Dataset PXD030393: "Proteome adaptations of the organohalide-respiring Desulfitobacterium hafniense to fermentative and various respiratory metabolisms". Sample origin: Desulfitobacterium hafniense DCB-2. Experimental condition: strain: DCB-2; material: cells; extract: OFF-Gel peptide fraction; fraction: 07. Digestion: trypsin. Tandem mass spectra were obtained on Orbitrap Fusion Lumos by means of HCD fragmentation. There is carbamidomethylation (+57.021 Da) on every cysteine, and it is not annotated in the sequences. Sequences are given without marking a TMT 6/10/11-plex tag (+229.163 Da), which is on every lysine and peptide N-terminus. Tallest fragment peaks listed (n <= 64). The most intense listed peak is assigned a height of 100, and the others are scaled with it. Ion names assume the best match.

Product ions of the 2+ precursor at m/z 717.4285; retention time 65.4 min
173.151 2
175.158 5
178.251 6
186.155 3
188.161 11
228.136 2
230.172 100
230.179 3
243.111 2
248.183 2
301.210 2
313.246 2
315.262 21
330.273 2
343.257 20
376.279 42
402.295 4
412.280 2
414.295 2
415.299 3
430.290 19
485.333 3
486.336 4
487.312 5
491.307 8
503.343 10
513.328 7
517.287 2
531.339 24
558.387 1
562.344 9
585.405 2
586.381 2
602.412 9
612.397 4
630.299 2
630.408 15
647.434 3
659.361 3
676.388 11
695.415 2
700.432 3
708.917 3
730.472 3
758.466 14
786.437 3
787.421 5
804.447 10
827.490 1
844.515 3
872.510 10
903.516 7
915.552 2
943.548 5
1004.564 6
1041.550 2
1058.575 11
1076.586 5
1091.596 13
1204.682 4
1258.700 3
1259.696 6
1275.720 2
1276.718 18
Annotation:
intact tag 230.172
y1 376.279
b3 531.339
a1 315.262
b1 343.257
b2 430.290
b4 630.408
b5 758.466
y8 1091.596
y4 676.388
b8 1058.575
a3 503.343
b6 872.510
y5 804.447
y3 562.344
a4 602.412
y2 491.307
y6 903.516
b3-H2O 513.328
y7 1004.564
y5-NH3 787.421
b7 943.548
b4-H2O 612.397
a2 402.295
a5 730.472
parent-NH3++ 708.917
y4-NH3 659.361
y5-H2O 786.437
a6 844.515
b8-NH3 1041.550
b2-H2O 412.280
int QN 243.111
int VQ 228.136
a7 915.552
Call: LSTVQNADK
Assignment confidence: 0.99
Elemental formula: C56[13C]8H110N14[15N]2O20 | Monoisotopic mass: 1432.8291 Da | Precursor mass error: +9.3 ppm | Cleavages seen: 8 of 8 | Protein match: ABC transporter related (Dhaf_0340, B8G1N4) | Location: 533-541 | Protein's organism: Desulfitobacterium hafniense | Neutral mass: 1432.842 Da | Order not shown by the fragments: none